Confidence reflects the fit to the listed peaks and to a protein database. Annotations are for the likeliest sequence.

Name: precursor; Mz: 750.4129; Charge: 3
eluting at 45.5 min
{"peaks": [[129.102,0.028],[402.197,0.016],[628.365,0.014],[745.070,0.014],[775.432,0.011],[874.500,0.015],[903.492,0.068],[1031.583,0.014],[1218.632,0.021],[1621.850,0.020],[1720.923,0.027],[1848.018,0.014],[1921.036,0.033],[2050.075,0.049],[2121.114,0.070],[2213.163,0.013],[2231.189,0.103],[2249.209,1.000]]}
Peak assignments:
y4+: 402.197
y8+: 903.492
y9+ +K: 1031.583
y14+: 1621.850
y15+ +V: 1720.923
y17+ +SL: 1921.036
y18+ +E: 2050.075
y19+ +A: 2121.114
b6+: 628.365
b7+ +F: 775.432
b8+ +V: 874.500
b11+ +QTD: 1218.632
b16+: 1848.018
precursor+: 2249.209
Top hit: KAESLVFVQTDKPIYKPGQT
P(correct): 99%
Could also be: -
Mods: none | Formula: C103H165N25O31 | Error: +2.9 ppm | Share of listed intensity explained: 90% | Cleavages seen: 10 of 19 | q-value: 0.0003 | Protein: Pregnancy zone protein (LOC506828, F1MJK3) | Protein positions: 119-138 | Protein's organism: Bos taurus

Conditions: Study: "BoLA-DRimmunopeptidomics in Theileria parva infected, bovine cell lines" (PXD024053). The sample is from Bos taurus. Peptides analyzed as is, no protease digest.